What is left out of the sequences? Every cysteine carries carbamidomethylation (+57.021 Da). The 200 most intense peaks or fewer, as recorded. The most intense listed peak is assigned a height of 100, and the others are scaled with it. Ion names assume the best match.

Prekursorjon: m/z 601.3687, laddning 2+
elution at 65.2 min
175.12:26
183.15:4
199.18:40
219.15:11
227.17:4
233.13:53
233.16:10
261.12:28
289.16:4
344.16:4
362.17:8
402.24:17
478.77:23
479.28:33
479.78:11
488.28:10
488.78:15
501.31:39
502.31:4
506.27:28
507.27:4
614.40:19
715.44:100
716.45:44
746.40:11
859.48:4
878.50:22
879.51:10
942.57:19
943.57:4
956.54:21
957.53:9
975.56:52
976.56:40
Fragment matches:
ion	m/z
y1	175.12
y3	289.16
y4	402.24
y5	501.31
y6	614.40
y7	715.44
y8	878.50
y9	975.56
y9^2	488.28
b2	227.17
y9-H2O^2	479.28
a2	199.18
int(PY-CO)	233.13
int(PY)	261.12
int(PYT-H2O)	344.16
int(PYT)	362.17
y9-H2O^2+i	479.78
y5+i	502.31
y7+i	716.45
y8+i	879.51
y9+i	976.56
Shortlist: {"LLPYTIVLGGR": "confident"}
Modifications: none
Elemental formula: C57H96N14O14
Calculated mass: 1200.7230 Da
Intensity explained: 78%
Bond coverage: 8 of 10
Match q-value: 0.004
Order not fixed by the main ion series: none

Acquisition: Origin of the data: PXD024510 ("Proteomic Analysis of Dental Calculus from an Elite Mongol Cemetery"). The sample: organism: Homo sapiens; material: dental calculus (archaeological); extract: SP3 protein extraction, trypsin digest. Proteolysis was carried out with trypsin. Spectra from Q Exactive.